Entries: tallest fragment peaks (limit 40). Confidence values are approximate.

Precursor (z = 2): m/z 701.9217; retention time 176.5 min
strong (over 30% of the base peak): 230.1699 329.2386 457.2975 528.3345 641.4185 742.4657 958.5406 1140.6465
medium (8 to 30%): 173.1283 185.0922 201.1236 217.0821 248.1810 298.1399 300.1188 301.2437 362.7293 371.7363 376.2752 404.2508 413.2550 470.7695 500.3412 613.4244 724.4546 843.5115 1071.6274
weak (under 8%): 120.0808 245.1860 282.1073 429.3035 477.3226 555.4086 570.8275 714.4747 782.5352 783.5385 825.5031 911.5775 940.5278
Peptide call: (+229.16)-VQALTTDISLI (prob. 0.99)
Modified residues: a TMT 6/10/11-plex tag on the N-terminus
Precursor mass error: +0.5 ppm
Intensity explained: 79%
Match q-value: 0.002
Protein match: La-related protein 1 (LARP1, Q6PKG0)
Location: 447-457
Matched peaks:
641.4185	b4
958.5406	b7
528.3345	b3
742.4657	b5
457.2975	b2
230.1699	cleaved tag
1140.6465	b9-H2O
329.2386	b1
201.1236	IS internal
173.1283	IS-CO internal
724.4546	b5-H2O
843.5115	b6
500.3412	a3
301.2437	a1
217.0821	TD internal
613.4244	a4
1071.6274	b8
245.1860	y2
940.5278	b7-H2O
714.4747	a5
429.3035	a2
825.5031	b6-H2O

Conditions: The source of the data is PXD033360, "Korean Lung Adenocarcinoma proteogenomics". Sample source (organism): Homo sapiens. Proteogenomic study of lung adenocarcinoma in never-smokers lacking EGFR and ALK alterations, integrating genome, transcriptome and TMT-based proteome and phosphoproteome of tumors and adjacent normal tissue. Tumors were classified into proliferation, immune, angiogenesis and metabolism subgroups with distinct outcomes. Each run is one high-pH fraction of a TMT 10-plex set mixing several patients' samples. Experimental condition: material: lung tissue; clinical group: never-smoker lung adenocarcinoma without EGFR or ALK alteration; extract: tryptic peptides, high-pH reversed-phase fraction, global proteome; fraction: 5. Digestion of the proteins employed trypsin. Measured on Q Exactive (HCD).